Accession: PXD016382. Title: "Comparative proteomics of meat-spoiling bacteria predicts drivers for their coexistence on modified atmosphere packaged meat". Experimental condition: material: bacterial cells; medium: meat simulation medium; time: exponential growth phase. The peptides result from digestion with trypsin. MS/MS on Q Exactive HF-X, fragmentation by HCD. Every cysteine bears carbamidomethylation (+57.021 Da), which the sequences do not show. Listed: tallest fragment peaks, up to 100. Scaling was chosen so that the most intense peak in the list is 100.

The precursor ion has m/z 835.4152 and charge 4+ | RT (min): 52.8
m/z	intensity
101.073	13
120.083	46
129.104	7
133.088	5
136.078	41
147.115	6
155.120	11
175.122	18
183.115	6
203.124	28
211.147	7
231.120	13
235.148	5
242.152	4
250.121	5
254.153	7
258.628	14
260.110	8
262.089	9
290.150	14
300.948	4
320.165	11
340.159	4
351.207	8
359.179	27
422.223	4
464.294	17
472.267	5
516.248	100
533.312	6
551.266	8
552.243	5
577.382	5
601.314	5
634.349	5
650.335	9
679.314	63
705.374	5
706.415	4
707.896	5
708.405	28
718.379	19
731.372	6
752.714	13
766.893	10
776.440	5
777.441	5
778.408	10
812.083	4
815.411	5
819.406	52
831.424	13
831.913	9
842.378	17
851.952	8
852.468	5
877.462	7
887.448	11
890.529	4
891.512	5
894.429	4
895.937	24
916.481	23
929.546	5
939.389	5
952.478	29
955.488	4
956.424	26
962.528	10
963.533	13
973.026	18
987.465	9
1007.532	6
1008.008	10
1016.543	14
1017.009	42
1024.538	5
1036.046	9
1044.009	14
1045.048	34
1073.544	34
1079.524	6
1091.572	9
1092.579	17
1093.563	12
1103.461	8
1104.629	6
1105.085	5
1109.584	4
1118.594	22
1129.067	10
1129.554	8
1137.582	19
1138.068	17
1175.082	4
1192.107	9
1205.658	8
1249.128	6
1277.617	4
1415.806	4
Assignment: GLNHEVQVSDLSRPGLELSGFM[Oxidation]NYYPEDR
Estimated probability: 0.99
Chemical formula: C145H220N40O49S
Monoisotopic mass: 3337.5674 Da
Share of listed intensity explained: 49%
Protein: HPr kinase/phosphorylase (hprK, A0A2X0QPX5)
Precursor neutral mass: 3337.632 Da
Order not fixed by the main ion series: G1-H4, Q7-V8, S9-D10, L11-R13, P14-L16, P26-E27
Peaks accounted for:
101.073: Imm-Q
120.083: Imm-F
136.078: Imm-Y
175.122: y1
258.628: y4^2
262.089: int(M[Oxidation]N)
290.150: y2
340.159: y5^2
422.223: b4
516.248: y4
551.266: b5
650.335: b6
679.314: y5
718.379: b13^2
819.406: parent-CH4SO^4
842.378: y6
851.952: b16^2
877.462: b8
887.448: b24^3
916.481: b17^2
939.389: y7-NH3
956.424: y7
973.026: b18^2
1007.532: b19-H2O^2
1016.543: b19^2
1036.046: b20-H2O^2
1045.048: b20^2
1079.524: b10
1103.461: y8
1109.584: b21-H2O^2
1118.594: b21^2
1192.107: b22^2
1249.128: b23^2
Likely co-fragmented peptide: VMQLEIEEAALEQEKDDVSATR, charge 3, m/z 835.43; its peaks: b2 231.120, b3 359.179, b4 472.267, y5 533.312, b5 601.314, y11 1277.617